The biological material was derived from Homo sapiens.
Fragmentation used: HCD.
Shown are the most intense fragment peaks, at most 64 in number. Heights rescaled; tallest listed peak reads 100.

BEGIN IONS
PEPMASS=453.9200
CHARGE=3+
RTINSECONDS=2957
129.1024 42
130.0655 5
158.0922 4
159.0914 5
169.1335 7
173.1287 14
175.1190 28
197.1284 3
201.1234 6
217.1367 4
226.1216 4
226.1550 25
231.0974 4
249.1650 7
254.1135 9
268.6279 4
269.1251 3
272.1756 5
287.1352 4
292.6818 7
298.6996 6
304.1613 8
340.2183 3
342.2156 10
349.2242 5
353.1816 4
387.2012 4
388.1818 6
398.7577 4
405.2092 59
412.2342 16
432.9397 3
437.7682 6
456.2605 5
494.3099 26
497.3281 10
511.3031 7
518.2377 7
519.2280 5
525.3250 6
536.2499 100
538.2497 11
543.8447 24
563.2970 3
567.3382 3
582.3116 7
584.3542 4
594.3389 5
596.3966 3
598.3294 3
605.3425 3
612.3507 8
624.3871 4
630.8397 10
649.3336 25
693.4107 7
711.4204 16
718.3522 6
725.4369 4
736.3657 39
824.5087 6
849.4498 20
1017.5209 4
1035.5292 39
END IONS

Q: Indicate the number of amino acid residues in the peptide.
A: 11 amino acid residues.

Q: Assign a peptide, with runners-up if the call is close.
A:
- VPKWISIMTER: very high, 99%

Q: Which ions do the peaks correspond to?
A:
536.2499: y4
405.2092: y3
1035.5292: y8
736.3657: y6
175.1190: y1
226.1550: internal PK
649.3336: y5
849.4498: y7
412.2342: internal PKW
711.4204: b6
173.1287: internal IS-CO
630.8397: y10^2
612.3507: internal PKWIS
304.1613: y2
169.1335: a2
518.2377: y4-H2O
511.3031: b4
582.3116: y9^2
693.4107: b6-H2O
201.1234: internal IS
388.1818: y3-NH3
824.5087: b7
718.3522: y6-H2O
519.2280: y4-NH3
159.0914: imm. W
387.2012: y3-H2O
624.3871: b5
287.1352: y2-NH3
725.4369: internal PKWISI
1017.5209: y8-H2O
158.0922: y1-NH3
231.0974: internal TE
268.6279: y4^2
197.1284: b2

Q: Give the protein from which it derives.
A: Annexin A2 (ANXA2, P07355), residues 210 to 220 (other genes whose proteins hold it: 1).

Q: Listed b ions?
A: b2, b4, b5, b6 and b7.

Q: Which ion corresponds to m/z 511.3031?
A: m/z 511.3031 = b4; the first 4 residues (VPKW), charge 1+.